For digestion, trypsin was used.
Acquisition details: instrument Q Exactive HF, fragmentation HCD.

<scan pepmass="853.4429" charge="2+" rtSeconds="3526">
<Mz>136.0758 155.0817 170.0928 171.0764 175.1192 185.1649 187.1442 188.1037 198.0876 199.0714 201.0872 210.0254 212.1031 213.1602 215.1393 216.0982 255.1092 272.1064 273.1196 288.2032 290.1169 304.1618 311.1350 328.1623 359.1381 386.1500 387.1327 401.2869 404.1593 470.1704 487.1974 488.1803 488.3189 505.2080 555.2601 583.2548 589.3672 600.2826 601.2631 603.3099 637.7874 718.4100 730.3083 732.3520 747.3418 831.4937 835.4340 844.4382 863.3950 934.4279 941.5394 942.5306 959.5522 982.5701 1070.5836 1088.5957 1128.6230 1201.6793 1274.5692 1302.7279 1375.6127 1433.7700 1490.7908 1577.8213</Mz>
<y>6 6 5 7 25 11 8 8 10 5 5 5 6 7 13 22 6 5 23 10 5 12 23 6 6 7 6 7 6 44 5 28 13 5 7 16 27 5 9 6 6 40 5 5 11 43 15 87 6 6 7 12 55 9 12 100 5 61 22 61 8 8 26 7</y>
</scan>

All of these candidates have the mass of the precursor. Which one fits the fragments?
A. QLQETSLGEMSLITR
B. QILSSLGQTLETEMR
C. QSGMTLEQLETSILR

The peptide is QSGMTLEQLETSILR (C). The matched b and y ions number 3 for A, 2 for B and 19 for C.

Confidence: very high, 99%
Fragment assignments: 1088.5957 is y9; 844.4382 is precursor-H2O²⁺; 1201.6793 is y10; 1302.7279 is y11; 959.5522 is y8; 831.4937 is y7; 718.4100 is y6; 488.1803 is b5-NH3; 589.3672 is y5; 1490.7908 is y13; 175.1192 is y1; 273.1196 is b3; 216.0982 is b2; 488.3189 is y4; 215.1393 is internal-TL; 1070.5836 is y9-H2O; 942.5306 is y8-NH3; 747.3418 is b7; 288.2032 is y2; 198.0876 is b2-H2O; 601.2631 is b6-NH3; 1433.7700 is y12; 188.1037 is a2; 187.1442 is internal-TL-CO; 1577.8213 is y14; 941.5394 is y8-H2O; 401.2869 is y3; 386.1500 is b4-H2O; 387.1327 is b4-NH3; 255.1092 is b3-H2O; 404.1593 is b4; 487.1974 is b5-H2O; 290.1169 is internal-GMT; 272.1064 is internal-GMT-H2O; 199.0714 is b2-NH3; 730.3083 is b7-NH3; 600.2826 is b6-H2O; 505.2080 is b5
Likely co-fragmented peptide: VIDSDGAQLGIITPNEAMEIADER/3 at m/z 853.09, with 213.1602 is b2; 304.1618 is y2; 603.3099 is y5; 732.3520 is y6; 863.3950 is y7; 934.4279 is y8; 1274.5692 is y11; 1375.6127 is y12